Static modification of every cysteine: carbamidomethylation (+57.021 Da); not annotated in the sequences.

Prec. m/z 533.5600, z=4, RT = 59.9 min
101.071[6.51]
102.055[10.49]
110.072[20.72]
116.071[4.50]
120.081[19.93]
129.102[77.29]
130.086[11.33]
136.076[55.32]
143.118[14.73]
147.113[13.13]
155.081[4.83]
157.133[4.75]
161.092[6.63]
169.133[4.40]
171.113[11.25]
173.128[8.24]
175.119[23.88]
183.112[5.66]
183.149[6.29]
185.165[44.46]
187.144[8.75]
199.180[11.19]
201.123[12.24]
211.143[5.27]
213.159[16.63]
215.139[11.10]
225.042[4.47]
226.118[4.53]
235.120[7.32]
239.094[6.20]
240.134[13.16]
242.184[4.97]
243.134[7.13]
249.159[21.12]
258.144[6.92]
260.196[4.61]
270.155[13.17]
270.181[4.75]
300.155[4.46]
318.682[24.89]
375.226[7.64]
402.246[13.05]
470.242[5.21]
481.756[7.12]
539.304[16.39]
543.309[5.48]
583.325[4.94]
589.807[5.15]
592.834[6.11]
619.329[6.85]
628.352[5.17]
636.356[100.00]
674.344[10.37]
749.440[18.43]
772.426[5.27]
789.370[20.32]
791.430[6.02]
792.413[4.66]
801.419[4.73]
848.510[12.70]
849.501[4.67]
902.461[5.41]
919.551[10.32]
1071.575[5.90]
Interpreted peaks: 175.119 is y1 +R; 402.246 is y3 +NI; 539.304 is y4 +H; 270.155 is y4++; 636.356 is y5 +P; 318.682 is y5++; 749.440 is y6 +L; 375.226 is y6++; 848.510 is y7 +V; 919.551 is y8 +A; 213.159 is b2 +VL; 619.329 is y5-NH3; 772.426 is y14-NH3++; 185.165 is a2; 270.181 is int. VAV; 300.155 is int. GLE; 102.055 is immonium E; 110.072 is immonium H
Assignment: VLEKTKDGLEVAVLPHNIR, fairly high
Modified residues: none
Error: -2.4 ppm
From protein: Protein RRP5 homolog (PDCD11, Q14690)
Position in protein: 643-661
Protein's organism: Homo sapiens

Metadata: The sample was taken from Homo sapiens. Sample details: material: peripheral blood mononuclear cells; treatment: inflammatory stimulation; extract: nuclear proteins; method: Q Exactive LC-MS/MS. Protein cleavage by trypsin. Fragmentation = HCD.